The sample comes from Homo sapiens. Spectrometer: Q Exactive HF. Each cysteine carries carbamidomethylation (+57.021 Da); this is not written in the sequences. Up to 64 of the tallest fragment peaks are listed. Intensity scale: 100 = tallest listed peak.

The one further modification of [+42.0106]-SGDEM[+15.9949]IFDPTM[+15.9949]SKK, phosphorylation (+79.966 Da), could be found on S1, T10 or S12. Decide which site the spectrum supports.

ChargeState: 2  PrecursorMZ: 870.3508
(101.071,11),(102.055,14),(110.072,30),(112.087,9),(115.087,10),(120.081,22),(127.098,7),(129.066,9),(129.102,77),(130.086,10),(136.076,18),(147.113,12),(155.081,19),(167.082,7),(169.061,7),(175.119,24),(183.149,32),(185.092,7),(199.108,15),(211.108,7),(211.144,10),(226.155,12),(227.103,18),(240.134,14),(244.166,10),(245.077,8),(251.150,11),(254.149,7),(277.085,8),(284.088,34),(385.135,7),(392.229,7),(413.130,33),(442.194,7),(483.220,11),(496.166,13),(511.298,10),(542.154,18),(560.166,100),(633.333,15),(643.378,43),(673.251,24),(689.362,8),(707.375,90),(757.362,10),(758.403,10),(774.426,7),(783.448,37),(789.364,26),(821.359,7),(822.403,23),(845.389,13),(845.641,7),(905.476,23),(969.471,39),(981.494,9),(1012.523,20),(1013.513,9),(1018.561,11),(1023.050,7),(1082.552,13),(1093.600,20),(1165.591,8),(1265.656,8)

Site = S1; peptide = [+42.0106]-S[+79.9663]GDEM[+15.9949]IFDPTM[+15.9949]SKK. Take y6+ at 707.375, y7+ at 822.403 and y8+ at 969.471: this evidence fits S1 and not T10. Placement on S1 fits y6+ at 707.375, y7+ at 822.403 and y8+ at 969.471; placement on S12 does not.

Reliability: firm, 99%
Annotation: 560.166 (b5-H3PO4+), 707.375 (y6+), 129.102 (y1-H2O+), 643.378 (y6-CH4SO+), 969.471 (y8+), 284.088 (b3-H3PO4+), 413.130 (b4-H3PO4+), 673.251 (b6-H3PO4+), 822.403 (y7+), 905.476 (y8-CH4SO+), 120.081 (immonium F), 102.055 (immonium E), 1082.552 (y9+), 147.113 (y1+), 1018.561 (y9-CH4SO+), 130.086 (y1-NH3+), 758.403 (y7-CH4SO+), 1165.591 (y10-CH4SO+), 689.362 (y6-H2O+), 169.061 (b2-H3PO4+), 821.359 (parent-H3PO4++)